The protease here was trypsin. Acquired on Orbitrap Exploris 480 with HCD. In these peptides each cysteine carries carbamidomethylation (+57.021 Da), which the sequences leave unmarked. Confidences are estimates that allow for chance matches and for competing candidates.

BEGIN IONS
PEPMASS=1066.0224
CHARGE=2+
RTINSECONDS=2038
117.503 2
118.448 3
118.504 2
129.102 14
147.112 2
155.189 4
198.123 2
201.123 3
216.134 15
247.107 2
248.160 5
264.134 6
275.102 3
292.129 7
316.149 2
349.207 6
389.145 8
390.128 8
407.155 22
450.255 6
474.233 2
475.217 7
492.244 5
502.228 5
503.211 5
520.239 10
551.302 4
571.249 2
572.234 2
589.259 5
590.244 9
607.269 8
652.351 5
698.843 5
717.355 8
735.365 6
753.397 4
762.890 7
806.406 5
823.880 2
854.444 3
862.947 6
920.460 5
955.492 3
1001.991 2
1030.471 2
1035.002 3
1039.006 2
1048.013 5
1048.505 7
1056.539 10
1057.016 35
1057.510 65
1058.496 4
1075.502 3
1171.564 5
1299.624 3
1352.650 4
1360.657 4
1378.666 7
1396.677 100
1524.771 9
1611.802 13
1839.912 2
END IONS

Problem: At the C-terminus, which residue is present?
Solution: Residue: lysine (K).

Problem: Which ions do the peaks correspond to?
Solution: 147.112 is y1 +K; 248.160 is y2 +T; 349.207 is y3 +T; 450.255 is y4 +T; 551.302 is y5 +T; 652.351 is y6 +T; 753.397 is y7 +T; 854.444 is y8 +T; 955.492 is y9 +T; 1056.539 is y10 +T; 1171.564 is y11 +D; 1299.624 is y12 +Q; 1396.677 is y13 +P; 698.843 is y13^2; 1524.771 is y14 +K; 762.890 is y14^2; 1611.802 is y15 +S; 806.406 is y15^2; 862.947 is y16^2 +I; 1839.912 is y17 +D; 920.460 is y17^2; 1001.991 is y18^2 +Y; 292.129 is b2 +QY; 407.155 is b3 +D; 520.239 is b4 +I; 607.269 is b5 +S; 735.365 is b6 +K; 1075.502 is b9 +PQD; 129.102 is y1-H2O; 275.102 is b2-NH3; 389.145 is b3-H2O; 390.128 is b3-NH3; 502.228 is b4-H2O; 503.211 is b4-NH3; 589.259 is b5-H2O; 590.244 is b5-NH3; 717.355 is b6-H2O; 264.134 is a2; 492.244 is a4; 1057.016 is p-H2O^2; 1057.510 is p-NH3^2; 198.123 is internal-SK-H2O; 201.123 is internal-IS; 216.134 is internal-SK; 316.149 is internal-DIS

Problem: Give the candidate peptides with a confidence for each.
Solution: QYDISKPQDTTTTTTTTTK, near certain

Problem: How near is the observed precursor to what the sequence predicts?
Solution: With a calculated m/z of 1066.0237, the error comes to -1.2 ppm.

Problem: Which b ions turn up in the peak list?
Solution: b2, b3, b4, b5, b6 and b9.

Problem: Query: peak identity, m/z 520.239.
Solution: The signal at m/z 520.239 is annotated b4: the first 4 residues (QYDI), charge 1+.